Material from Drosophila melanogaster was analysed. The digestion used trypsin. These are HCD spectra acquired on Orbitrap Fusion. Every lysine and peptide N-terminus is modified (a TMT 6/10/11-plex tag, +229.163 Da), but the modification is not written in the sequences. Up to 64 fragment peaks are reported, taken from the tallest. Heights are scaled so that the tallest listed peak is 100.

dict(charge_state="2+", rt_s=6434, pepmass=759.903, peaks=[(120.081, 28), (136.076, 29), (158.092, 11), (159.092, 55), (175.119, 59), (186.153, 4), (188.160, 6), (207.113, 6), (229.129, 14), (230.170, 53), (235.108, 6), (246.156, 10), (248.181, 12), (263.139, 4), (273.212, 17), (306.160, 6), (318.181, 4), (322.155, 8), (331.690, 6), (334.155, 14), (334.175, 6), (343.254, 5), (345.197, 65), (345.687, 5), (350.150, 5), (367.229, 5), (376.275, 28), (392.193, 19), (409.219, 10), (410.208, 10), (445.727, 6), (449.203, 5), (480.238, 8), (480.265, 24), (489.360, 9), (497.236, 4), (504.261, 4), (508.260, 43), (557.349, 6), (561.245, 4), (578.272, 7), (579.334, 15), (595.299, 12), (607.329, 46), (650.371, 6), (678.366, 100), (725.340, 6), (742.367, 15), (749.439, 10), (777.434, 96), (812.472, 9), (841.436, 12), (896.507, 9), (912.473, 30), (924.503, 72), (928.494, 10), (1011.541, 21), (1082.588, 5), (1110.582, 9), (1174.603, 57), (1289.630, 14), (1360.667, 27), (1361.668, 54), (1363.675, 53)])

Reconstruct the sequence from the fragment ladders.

The neutral mass of the precursor (m/z 759.903, 2+) is 1517.791 Da.

y ions, from the C-terminus, starting at water plus a proton (19.018):
y1 175.119: +156.101 = R
y2 246.156: +71.037 = A
y3 409.219: +163.063 = Y
y4 595.299: +186.080 = W
y5 742.367: +147.068 = F
y6 841.436: +99.069 = V
y7 912.473: +71.037 = A
y8 1011.541: +99.068 = V
y9 1174.603: +163.062 = Y
The last y ion falls 344.20 short of MH+, which corresponds to D with the terminal +229.16

b ladder, read from the N-terminal end, beginning with a proton (1.007):
b1 345.197: +344.190 = D with the terminal +229.16
b2 508.260: +163.063 = Y
b3 607.329: +99.069 = V
b4 678.366: +71.037 = A
b5 777.434: +99.068 = V
b6 924.503: +147.069 = F
b7 1110.582: +186.079 = W
Subtracting water and the last b ion from MH+: 390.21 = an unassigned stretch

Record: peptide DYVAVFWYAR, matched; mass 1517.787 Da, calculated.

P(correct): 0.99
Marked peaks: 678.37 (b4), 777.43 (b5), 924.50 (b6), 345.20 (b1), 175.12 (y1), 1174.60 (y9), 159.09 (immonium W), 230.17 (cleaved tag), 607.33 (b3), 508.26 (b2), 912.47 (y7), 136.08 (immonium Y), 120.08 (immonium F), 480.27 (a2), 1011.54 (y8), 392.19 (y3-NH3), 742.37 (y5), 579.33 (a3), 334.16 (int. FW), 229.13 (y2-NH3), 595.30 (y4), 841.44 (y6), 158.09 (y1-NH3), 246.16 (y2), 749.44 (a5), 409.22 (y3), 896.51 (a6), 1110.58 (b7), 322.16 (int. WY-CO), 578.27 (y4-NH3), 235.11 (int. YA), 334.18 (int. YVA), 306.16 (int. FW-CO), 725.34 (y5-NH3), 650.37 (a4), 207.11 (int. YA-CO), 1082.59 (a7), 350.15 (int. WY), 318.18 (int. AVF), 504.26 (int. AVFW), 263.14 (int. YV)